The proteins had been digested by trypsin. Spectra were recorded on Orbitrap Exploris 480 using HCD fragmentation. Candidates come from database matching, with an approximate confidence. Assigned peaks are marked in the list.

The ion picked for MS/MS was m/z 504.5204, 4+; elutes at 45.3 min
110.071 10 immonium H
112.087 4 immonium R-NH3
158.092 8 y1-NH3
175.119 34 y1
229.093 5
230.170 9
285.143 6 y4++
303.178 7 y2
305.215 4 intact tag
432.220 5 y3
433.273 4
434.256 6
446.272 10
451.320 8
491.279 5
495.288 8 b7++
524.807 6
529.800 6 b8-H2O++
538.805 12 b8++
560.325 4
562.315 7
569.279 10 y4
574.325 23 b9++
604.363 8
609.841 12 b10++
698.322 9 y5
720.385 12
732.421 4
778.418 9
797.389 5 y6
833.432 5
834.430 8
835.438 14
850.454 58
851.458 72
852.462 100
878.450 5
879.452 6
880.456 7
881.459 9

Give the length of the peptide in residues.
16 residues.

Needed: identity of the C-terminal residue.
Arginine, written R.

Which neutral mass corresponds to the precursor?
Evaluating 4 × (m/z − 1.00728) gives 2014.052 Da.

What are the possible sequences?
(tmtpro)-RPASVSSSAAVEHEQR (prob. 99%)